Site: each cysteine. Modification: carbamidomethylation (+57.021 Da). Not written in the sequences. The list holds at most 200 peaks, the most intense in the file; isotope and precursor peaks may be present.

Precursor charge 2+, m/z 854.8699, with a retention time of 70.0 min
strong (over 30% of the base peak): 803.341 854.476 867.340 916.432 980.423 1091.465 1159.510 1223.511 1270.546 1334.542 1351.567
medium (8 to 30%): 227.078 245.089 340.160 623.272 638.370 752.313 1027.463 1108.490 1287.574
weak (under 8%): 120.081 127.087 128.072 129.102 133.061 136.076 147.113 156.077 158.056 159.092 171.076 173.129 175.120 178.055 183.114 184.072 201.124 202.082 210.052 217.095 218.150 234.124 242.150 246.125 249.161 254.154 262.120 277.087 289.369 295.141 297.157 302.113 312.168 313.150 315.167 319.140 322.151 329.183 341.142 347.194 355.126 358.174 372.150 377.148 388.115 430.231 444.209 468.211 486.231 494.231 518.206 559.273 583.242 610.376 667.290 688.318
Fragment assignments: y1-H2O = 129.102, y1 = 147.113, b1 = 158.056, y2-NH3 = 201.124, a2 = 217.095, y2 = 218.150, b2-H2O = 227.078, internal LQ = 242.150, b2 = 245.089, internal EM[+15.9949] = 277.087, y3-H2O = 329.183, b3-H2O = 340.160, b3-NH3 = 341.142, y3 = 347.194, b3 = 358.174, internal QDQ = 372.150, y4-CH4SO = 430.231, internal SLQD = 444.209, b4 = 486.231, y4 = 494.231, y5-CH4SO = 559.273, b5-H2O = 583.242, y5 = 623.272, y11-H2O++ = 667.290, y6-CH4SO = 688.318, y6 = 752.313, y7-CH4SO = 803.341, y7 = 867.340, y8-CH4SO = 916.432, y8 = 980.423, y9-NH3 = 1091.465, y9 = 1108.490, y10-CH4SO = 1159.510, y10 = 1223.511, y11-CH4SO = 1287.574, y11-NH3 = 1334.542, y11 = 1351.567
Best hit: [+43.0058]-NSLQDQLDEEM[+15.9949]EAK [85%]
PTMs: carbamylation on the N-terminus and oxidation on M11
Calculated monoisotopic mass: 1707.7258 Da
Mass error: -0.3 ppm
Share of listed intensity explained: 79%
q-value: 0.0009
Source protein: Myosin-11 (MYH11, P35749)
Position in protein: 1346-1359
Neutral mass: 1707.725 Da
Order not fixed by the main ion series: none

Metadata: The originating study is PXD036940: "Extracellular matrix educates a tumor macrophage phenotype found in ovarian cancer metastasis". Sample source (organism): Homo sapiens. The sample: clinical group: ovarian cancer metastasis; extract: ECM enrichment, urea solubilization, trypsin digest. Digestion was done with trypsin. Mass spectrometer used: Q Exactive.